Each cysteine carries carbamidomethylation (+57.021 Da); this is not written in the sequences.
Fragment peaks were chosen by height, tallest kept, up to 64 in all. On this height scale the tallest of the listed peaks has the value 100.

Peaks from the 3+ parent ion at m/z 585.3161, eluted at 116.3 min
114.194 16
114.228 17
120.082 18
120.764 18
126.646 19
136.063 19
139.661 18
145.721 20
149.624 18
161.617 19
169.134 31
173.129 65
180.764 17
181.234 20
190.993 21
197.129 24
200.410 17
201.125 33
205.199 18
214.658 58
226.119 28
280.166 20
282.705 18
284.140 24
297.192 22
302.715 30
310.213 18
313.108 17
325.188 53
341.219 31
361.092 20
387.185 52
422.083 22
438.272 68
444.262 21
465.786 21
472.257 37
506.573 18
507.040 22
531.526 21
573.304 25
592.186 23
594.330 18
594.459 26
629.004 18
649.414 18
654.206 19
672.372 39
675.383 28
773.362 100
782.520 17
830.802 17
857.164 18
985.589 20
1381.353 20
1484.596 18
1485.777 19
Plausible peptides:
- TVFPGAVPVLPAS[Phospho]PPPK (prob. 0.90)
PTMs: phosphorylation on S13
Calculated mass: 1752.9216 Da
Error: +2.8 ppm
Bond coverage: 6 of 16
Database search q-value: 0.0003
Protein match: Epidermal growth factor receptor substrate 15-like 1 (EPS15L1, Q9UBC2)
Location: 217-233
Species: Homo sapiens
Stretches of unproven order: T1-V2, F3-A6, P8-L10, P11-S13, P15-K17
Peak identities:
immonium F 120.08
a2 173.13
b2 201.13
internal PGA 226.12
internal PVL 310.21
internal PGAV 325.19
y3 341.22
y7 2+ 387.19
y4 438.27
b6 573.30
b7 672.37
y7-H3PO4 675.38
y7 773.36

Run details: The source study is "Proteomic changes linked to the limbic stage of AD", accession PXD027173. Taxon: Homo sapiens. The peptides come from proteins digested with trypsin. The peptide ions were fragmented by HCD; the mass spectrometer was Q Exactive HF.